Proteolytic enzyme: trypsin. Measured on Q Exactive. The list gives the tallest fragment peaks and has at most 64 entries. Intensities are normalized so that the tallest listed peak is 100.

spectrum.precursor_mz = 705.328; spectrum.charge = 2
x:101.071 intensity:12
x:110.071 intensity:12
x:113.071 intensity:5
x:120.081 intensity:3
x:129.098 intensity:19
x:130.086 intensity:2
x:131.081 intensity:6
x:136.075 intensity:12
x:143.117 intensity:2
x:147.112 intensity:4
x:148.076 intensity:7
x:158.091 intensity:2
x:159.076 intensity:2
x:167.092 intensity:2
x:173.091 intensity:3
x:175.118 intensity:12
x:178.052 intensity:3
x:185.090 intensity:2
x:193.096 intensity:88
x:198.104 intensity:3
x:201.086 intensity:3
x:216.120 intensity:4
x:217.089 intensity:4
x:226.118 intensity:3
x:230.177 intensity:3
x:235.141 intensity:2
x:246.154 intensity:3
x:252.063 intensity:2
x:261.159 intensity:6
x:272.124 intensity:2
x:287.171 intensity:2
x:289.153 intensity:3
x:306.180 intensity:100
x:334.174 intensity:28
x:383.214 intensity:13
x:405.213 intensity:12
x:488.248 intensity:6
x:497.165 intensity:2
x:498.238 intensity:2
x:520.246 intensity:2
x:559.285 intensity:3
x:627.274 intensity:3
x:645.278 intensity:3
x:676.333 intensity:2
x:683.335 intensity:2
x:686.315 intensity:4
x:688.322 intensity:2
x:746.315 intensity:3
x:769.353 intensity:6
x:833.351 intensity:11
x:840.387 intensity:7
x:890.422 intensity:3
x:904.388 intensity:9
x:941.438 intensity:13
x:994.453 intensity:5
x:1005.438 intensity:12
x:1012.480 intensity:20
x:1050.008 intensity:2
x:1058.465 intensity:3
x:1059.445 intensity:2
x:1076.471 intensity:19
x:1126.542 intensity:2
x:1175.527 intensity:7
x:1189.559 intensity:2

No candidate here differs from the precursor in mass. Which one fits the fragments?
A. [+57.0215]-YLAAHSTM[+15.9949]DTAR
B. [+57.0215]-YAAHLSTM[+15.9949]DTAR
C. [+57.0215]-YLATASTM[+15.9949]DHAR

C = [+57.0215]-YLATASTM[+15.9949]DHAR. Totals of matched b and y ions: 7 for A, 3 for B and 13 for C.

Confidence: highly likely
Fragment matches:
- 110.071: Imm-H
- 131.081: internal-AS-CO
- 136.075: Imm-Y
- 158.091: y1-NH3
- 159.076: internal-AS
- 173.091: internal-AT
- 175.118: y1
- 193.096: a1
- 246.154: y2
- 306.180: a2
- 334.174: b2
- 383.214: y3
- 405.213: b3
- 488.248: b4-H2O
- 498.238: y4
- 559.285: b5-H2O
- 645.278: y5
- 746.315: y6
- 769.353: y7-CH4SO
- 833.351: y7
- 840.387: y8-CH4SO
- 904.388: y8
- 941.438: y9-CH4SO
- 1005.438: y9
- 1012.480: y10-CH4SO
- 1058.465: y10-H2O
- 1059.445: y10-NH3
- 1076.471: y10
- 1189.559: y11